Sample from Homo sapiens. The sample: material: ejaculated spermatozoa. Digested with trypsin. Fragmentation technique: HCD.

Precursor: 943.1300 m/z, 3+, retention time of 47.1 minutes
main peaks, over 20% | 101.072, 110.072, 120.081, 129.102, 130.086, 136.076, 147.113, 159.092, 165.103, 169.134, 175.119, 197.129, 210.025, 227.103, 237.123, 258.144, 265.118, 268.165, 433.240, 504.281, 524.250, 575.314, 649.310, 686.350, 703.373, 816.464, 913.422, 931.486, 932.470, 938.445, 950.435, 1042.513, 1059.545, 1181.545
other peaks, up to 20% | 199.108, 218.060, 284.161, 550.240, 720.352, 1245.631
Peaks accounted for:
147.113: y1
433.240: y4
504.281: y5
575.314: y6
703.373: y7
816.464: y8
931.486: y9
1059.545: y10
1245.631: y11
265.118: b2
913.422: b7
129.102: y1-H2O
130.086: y1-NH3
258.144: y2-NH3
686.350: y7-NH3
1042.513: y10-NH3
237.123: a2
169.134: int PV-CO
197.129: int PV
199.108: int PE-CO
227.103: int PE
268.165: int PVA
550.240: int PEWH
649.310: int PEWHV
720.352: int PEWHVA
101.072: Imm-Q
110.072: Imm-H
136.076: Imm-Y
159.092: Imm-W
Call: TYPEWHVATEPVATWQN[+0.9840]IQAAGTQK
Confidence in the match: good
PTMs: deamidation on N17
Precursor mass error: +2.4 ppm
Share of listed intensity explained: 76%
Organism: Homo sapiens
Order not shown by the fragments: T1-Y2, P3-V7, A8-T14, G22-Q24